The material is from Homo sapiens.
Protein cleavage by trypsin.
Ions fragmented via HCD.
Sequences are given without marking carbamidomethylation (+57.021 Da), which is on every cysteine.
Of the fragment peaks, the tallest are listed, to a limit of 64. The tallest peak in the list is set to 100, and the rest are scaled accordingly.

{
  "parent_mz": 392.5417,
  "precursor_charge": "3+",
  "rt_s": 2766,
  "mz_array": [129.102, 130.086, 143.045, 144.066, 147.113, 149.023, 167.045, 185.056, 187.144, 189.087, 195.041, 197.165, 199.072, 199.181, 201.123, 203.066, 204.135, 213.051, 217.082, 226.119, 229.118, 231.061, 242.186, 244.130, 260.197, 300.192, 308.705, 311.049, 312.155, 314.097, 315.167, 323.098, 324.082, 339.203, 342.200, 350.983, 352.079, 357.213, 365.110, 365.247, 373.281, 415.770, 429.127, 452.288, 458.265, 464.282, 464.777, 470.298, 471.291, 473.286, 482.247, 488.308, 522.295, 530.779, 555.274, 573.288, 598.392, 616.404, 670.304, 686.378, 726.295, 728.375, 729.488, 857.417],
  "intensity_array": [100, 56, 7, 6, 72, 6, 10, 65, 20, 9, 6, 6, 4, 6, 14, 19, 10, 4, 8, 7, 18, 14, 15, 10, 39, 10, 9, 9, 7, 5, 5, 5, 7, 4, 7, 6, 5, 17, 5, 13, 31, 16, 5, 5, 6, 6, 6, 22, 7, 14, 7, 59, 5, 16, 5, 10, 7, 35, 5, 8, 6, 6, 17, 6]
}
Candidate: DN[+0.9840]DTLKDLLK (confidence 99%)
Mods: deamidation on N2; Precursor mass error: -4.1 ppm; Share of listed intensity explained: 71%; Source protein: Golgi reassembly-stacking protein 2 (GORASP2, Q9H8Y8); Protein's organism: Homo sapiens
Ion assignments:
y1-H2O	129.102
y1-NH3	130.086
y1	147.113
y3^2	187.144
int. DT-CO	189.087
int. DT-H2O	199.072
int. DL-CO	201.123
a2	203.066
b2-H2O	213.051
int. DT	217.082
int. DL	229.118
b2	231.061
y2-H2O	242.186
int. KD	244.130
y2	260.197
y5-NH3^2	300.192
y5^2	308.705
int. DLL	342.200
int. LKD	357.213
y6^2	365.247
y3	373.281
y7^2	415.770
b4-H2O	429.127
y8-H2O^2	464.282
y4-H2O	470.298
y8^2	473.286
y4	488.308
y5-H2O	598.392
y5	616.404
b6-H2O	670.304
y6	729.488